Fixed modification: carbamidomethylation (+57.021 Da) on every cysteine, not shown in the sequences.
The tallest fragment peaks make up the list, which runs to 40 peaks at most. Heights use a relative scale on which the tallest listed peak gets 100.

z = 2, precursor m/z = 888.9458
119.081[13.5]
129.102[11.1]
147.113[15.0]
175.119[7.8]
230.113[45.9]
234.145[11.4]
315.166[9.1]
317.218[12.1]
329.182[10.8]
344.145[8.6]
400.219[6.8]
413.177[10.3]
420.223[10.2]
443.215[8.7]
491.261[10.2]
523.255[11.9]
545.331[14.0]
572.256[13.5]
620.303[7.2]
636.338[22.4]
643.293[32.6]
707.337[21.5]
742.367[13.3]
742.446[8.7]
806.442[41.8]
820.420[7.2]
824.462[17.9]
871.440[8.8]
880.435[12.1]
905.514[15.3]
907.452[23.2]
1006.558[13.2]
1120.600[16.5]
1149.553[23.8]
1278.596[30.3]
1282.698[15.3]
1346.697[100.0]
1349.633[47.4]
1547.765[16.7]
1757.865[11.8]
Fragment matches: no ion series assigned
Proposed sequence: no reliable match

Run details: The sample was prepared from Nicotiana benthamiana. Recorded for this sample: material: leaf nuclear fractions and isolated Cajal bodies; extract: fluorescence-activated sorted nuclei and particles, crosslink reversed; method: label-free, Orbitrap Exploris 480, top20 HCD; pooled peak list. Protein digestion was performed with trypsin. Fragment m/z values are singly charged equivalents where a charge could be assigned, and as recorded otherwise.